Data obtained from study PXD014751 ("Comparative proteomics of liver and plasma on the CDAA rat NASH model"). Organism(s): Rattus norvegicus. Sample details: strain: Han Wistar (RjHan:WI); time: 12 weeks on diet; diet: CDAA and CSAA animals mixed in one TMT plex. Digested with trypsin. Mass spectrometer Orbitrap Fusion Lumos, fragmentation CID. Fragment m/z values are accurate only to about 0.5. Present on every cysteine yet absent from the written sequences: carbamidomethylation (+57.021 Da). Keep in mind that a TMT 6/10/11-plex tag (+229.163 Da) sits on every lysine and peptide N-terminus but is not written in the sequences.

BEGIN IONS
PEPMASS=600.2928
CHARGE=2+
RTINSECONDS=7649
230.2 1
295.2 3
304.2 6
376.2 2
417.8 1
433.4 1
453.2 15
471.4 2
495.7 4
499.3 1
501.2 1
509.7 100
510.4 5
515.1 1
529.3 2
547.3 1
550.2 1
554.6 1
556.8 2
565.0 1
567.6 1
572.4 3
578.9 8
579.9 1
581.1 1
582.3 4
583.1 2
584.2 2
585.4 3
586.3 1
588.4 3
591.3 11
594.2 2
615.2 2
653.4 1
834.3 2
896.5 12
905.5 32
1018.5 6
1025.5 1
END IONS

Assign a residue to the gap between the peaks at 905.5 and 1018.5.
The peaks are 113.0 apart, matching leucine or isoleucine (L/I) with residue mass 113.1.

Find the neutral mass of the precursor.
1198.571 Da = 2 × (m/z − 1.00728).

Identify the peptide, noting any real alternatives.
M[Oxidation]VDNEAIY, 99%

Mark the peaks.
295.2 [y2 +IY] | 905.5 [b6] | 1018.5 [b7 +I]

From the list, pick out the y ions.
y2.

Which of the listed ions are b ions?
b6 and b7.

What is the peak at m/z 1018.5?
The ion observed at m/z 1018.5 is b7. It represents the first 7 residues (MVDNEAI), charge 1+.